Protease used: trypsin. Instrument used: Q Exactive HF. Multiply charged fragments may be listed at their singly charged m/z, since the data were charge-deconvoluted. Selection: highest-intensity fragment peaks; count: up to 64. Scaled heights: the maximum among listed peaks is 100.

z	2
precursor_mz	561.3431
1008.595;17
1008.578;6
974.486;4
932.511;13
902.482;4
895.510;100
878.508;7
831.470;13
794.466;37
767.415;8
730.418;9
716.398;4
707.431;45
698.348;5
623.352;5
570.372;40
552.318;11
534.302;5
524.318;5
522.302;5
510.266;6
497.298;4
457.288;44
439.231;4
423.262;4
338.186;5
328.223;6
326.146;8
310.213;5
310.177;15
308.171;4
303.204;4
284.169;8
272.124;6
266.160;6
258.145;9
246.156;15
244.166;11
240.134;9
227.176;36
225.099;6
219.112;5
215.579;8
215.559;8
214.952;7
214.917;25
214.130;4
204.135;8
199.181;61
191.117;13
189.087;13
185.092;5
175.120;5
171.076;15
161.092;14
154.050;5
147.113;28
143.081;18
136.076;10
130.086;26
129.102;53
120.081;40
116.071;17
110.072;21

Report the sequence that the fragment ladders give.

For precursor m/z 561.3431 and charge 2+: neutral mass 1120.672 Da.

We read the y series from the C-terminus, starting from water plus a proton (19.018):
y1 147.113: +128.095 = K
y2 244.166: +97.053 = P
y4 457.288: +213.122 = a gap that could be G + R, or N + V
y5 570.372: +113.084 = L/I
y6 707.431: +137.059 = H
y7 794.466: +87.035 = S
y8 895.510: +101.044 = T
y9 1008.595: +113.085 = L/I
Beyond the last y ion, up to the whole peptide (MH+): 113.08 = L/I

b series, N-terminal residue first, counted from a proton (1.007):
b2 227.176: +226.169 = a mass that would fit L/I + L/I
b3 328.223: +101.047 = T
b5 552.318: +224.095 = a gap that could be H + S

That gives LLTSHL<213.122>PK; these steps do not settle the rest. Leu and Ile weigh the same, so both are written L.

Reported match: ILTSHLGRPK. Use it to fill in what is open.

- GR: calculated 213.123, observed 213.122
Peptide mass: 1120.672 Da (calculated).

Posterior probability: 99%
What each peak is: 110.072 immonium H; 129.102 y1-H2O; 130.086 y1-NH3; 147.113 y1; 161.092 internal TS-CO; 171.076 internal TS-H2O; 189.087 internal TS; 199.181 a2; 214.130 internal GR; 225.099 internal SH; 227.176 b2; 244.166 y2; 308.171 internal HLG; 310.213 b3-H2O; 326.146 internal TSH; 328.223 b3; 439.231 internal LTSH; 457.288 y4; 524.318 a5; 534.302 b5-H2O; 552.318 b5; 570.372 y5; 707.431 y6; 794.466 y7; 895.510 y8; 1008.595 y9